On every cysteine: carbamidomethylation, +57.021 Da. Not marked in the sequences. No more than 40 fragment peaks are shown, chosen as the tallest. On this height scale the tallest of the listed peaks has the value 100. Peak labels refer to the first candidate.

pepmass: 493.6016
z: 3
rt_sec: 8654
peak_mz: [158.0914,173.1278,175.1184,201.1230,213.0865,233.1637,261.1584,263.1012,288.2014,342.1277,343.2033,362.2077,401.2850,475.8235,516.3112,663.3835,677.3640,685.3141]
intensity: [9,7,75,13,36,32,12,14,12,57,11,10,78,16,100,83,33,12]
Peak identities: {"158.0914": "y1-NH3+", "175.1184": "y1+", "213.0865": "int PD", "233.1637": "a2+", "261.1584": "b2+", "263.1012": "int FD", "288.2014": "y2+", "342.1277": "int PDE", "362.2077": "b3+", "401.2850": "y3+", "516.3112": "y4+", "663.3835": "y5+", "685.3141": "b6-H2O+"}
First choice: FITPDELFDLLR
Reliability: 99%
Runners-up: none found
Calculated monoisotopic mass: 1477.7817 Da | Error: +0.9 ppm | Explained intensity: 87% | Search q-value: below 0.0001 | Protein match: Ubiquinone biosynthesis O-methyltransferase (ubiG, Q5LWM6) | Protein positions: 197-208

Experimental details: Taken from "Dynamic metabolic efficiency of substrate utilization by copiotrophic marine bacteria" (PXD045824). The study covers Alteromonas macleodii and Ruegeria pomeroyi DSS-3. Sample conditions: strain: DSS-3; material: cells; medium: glucose + acetate. Protease used: trypsin. The data come from Orbitrap Fusion.